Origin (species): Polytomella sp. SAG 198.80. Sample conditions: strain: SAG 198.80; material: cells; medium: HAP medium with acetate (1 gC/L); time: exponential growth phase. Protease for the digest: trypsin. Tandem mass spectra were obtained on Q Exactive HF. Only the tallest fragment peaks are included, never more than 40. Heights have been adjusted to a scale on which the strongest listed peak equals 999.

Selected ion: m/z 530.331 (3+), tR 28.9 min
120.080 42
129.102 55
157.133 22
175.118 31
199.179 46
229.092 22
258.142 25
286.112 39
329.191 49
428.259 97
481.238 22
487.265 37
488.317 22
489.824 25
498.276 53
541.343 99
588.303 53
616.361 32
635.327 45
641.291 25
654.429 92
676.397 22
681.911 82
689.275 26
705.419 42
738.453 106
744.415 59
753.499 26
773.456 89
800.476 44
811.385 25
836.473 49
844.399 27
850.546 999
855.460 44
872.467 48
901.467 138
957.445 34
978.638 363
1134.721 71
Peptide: ILNNGVKPVLLVGPR (99%)
Matched intensity: 67%
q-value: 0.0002
From protein: pyruvate decarboxylase (PPAR00522_LOCUS19080, A0A7S0VED7)
Measured neutral mass: 1587.971 Da
Residues whose order the peaks leave open: G5-V6, G13-P14
Assignments: 175.118 is y(1) | 199.179 is a(2) | 229.092 is int(NN) | 286.112 is int(NNG) | 329.191 is y(3) | 428.259 is y(4) | 489.824 is y(9)^2 | 541.343 is y(5) | 654.429 is y(6) | 681.911 is y(13)^2 | 738.453 is y(14)^2 | 753.499 is y(7) | 850.546 is y(8) | 978.638 is y(9) | 1134.721 is y(11)